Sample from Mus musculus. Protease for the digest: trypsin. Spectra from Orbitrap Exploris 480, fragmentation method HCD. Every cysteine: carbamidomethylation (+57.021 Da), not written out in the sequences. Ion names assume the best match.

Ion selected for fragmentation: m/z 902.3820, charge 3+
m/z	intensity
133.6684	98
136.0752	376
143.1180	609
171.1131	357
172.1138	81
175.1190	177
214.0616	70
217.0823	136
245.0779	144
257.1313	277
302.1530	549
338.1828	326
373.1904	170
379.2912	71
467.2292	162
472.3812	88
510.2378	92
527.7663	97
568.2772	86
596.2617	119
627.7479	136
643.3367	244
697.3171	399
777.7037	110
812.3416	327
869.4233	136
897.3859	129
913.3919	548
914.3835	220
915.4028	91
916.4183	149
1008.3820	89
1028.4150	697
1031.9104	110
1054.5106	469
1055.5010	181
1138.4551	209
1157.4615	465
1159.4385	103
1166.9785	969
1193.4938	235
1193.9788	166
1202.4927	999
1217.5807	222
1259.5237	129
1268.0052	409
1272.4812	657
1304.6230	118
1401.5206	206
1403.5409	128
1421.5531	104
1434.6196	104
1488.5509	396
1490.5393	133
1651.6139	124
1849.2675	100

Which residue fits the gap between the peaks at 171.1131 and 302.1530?
It works out to 131.0399, which fits methionine (M) (residue mass 131.0405).

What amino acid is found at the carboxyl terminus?
Arginine, i.e. R.

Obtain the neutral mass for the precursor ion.
By the relation M = (m/z − 1.00728) × 3, M is 2704.124 Da.

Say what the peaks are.
- y1 +R, 175.1190
- y2 +Y, 338.1828
- y3 +E, 467.2292
- y4 +E, 596.2617
- y5 +T, 697.3171
- y6 +D, 812.3416
- y7 +T, 913.3919
- y8 +D, 1028.4150
- y9 +E, 1157.4615
- y10 +D, 1272.4812
- y11 +E, 1401.5206
- y12 +S, 1488.5509
- y13 +Y, 1651.6139
- y17 2+, 1031.9104
- y19 2+ +GR, 1138.4551
- y20 2+ +G, 1166.9785
- y21 2+ +A, 1202.4927
- y22 2+ +M, 1268.0052
- b2 +GL, 171.1131
- b3 +M, 302.1530
- b4 +A, 373.1904
- b7 +GGR, 643.3367
- b9 +PE, 869.4233
- b11 +GQ, 1054.5106
- b11 2+, 527.7663
- b12 +Y, 1217.5807
- b13 +S, 1304.6230
- y10-H2O 2+, 627.7479
- y21-H2O 2+, 1193.4938
- y21-NH3 2+, 1193.9788
- y22-NH3 2+, 1259.5237
- a2, 143.1180
- internal SE, 217.0823
- internal ED, 245.0779
- Y immonium, 136.0752

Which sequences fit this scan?
GLMAGGRPEGQYSEDEDTDTEEYR
Certainty: 0.99
Other possibilities: n/a

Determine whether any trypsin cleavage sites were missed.
It has none.

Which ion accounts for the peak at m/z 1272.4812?
The ion observed at m/z 1272.4812 is y10. It represents the last 10 residues (DEDTDTEEYR), charge 1+.